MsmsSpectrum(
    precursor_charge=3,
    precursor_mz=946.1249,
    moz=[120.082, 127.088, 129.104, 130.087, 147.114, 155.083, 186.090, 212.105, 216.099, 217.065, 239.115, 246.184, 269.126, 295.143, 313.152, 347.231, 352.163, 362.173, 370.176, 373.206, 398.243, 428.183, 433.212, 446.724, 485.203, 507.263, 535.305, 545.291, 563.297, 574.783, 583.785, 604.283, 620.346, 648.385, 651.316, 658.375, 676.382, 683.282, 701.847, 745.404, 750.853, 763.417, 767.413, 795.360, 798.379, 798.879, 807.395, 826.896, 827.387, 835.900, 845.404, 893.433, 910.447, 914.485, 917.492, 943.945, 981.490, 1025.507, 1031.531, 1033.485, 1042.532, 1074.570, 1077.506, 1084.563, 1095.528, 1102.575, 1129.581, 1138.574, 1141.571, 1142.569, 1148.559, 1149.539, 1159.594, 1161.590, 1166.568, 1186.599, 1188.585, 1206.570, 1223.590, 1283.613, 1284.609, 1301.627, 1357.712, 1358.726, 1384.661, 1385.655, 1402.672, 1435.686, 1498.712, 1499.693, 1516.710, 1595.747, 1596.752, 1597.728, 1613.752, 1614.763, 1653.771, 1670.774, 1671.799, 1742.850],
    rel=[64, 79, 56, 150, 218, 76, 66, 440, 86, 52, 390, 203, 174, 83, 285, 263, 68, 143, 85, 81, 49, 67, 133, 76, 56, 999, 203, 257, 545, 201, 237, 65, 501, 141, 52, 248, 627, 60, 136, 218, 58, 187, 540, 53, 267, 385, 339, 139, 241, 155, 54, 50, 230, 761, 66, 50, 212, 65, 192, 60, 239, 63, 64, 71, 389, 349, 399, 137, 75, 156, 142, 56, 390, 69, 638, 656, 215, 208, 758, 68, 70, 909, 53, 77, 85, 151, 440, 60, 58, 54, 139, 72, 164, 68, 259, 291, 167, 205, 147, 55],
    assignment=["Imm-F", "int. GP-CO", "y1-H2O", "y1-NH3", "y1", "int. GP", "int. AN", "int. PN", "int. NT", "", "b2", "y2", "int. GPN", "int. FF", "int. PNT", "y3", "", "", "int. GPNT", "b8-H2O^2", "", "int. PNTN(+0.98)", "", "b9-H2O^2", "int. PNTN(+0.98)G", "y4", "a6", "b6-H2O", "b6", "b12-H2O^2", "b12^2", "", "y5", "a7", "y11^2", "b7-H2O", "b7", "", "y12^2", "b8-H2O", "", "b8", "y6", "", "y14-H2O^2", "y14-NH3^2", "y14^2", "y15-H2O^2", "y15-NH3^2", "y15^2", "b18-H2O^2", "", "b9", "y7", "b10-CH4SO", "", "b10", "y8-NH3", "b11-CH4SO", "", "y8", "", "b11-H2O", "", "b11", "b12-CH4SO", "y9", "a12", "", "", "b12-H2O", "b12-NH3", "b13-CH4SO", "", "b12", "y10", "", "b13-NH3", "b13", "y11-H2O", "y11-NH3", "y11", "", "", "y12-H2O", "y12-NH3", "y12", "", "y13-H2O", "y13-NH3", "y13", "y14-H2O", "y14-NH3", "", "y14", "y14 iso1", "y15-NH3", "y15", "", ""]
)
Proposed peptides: {"HTGPGILSM(+15.99)ANAGPNTN(+0.98)GSQFFIC(+57.02)TVK": "99%"}
Formula: C122H190N34O40S2
Cleavages seen: 22 of 26
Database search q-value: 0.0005

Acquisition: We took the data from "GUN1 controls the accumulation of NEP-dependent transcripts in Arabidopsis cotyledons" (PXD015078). The sample is from Arabidopsis thaliana. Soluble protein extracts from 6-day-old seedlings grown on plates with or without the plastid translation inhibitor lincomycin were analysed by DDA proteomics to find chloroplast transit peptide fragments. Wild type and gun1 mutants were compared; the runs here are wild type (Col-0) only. Recorded for this sample: strain: Col-0; genotype: wild type; material: seedlings (cotyledons); treatment: lincomycin; time: 6 days after sowing; extract: soluble protein fraction. enzyme=trypsin. MS instrument: Q Exactive.